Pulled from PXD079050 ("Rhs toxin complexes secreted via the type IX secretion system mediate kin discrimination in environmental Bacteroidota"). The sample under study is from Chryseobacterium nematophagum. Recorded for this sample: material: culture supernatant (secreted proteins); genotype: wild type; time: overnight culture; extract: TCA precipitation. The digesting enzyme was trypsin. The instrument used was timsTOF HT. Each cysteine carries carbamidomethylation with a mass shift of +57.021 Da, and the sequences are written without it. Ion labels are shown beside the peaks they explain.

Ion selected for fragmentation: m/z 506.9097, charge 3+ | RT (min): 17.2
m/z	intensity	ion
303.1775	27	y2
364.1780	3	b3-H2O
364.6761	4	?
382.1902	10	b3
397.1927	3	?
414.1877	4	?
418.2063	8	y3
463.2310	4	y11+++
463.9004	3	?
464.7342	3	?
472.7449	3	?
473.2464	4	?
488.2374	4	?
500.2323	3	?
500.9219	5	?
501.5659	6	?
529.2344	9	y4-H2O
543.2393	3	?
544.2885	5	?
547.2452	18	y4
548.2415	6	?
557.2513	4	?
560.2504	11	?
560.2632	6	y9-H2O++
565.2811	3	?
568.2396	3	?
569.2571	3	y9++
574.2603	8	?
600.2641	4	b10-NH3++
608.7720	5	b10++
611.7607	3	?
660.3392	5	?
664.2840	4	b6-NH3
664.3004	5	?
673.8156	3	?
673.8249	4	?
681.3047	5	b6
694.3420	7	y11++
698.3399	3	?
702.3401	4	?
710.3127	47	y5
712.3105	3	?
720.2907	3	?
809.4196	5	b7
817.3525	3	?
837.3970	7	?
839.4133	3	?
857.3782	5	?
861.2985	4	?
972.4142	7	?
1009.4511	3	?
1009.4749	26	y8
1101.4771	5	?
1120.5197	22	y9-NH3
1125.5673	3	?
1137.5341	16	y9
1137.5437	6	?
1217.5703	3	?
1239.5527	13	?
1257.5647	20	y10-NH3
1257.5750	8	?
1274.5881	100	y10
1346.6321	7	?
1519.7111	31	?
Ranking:
1. MIHQGNKYEDQR [99%]
Mods: none; Elemental formula: C63H99N21O21S; Calculated mass: 1517.7045 Da; Share of listed intensity explained: 61%; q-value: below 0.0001; Observed mass: 1517.707 Da; Residues whose order the peaks leave open: G5-N6, Q11-R12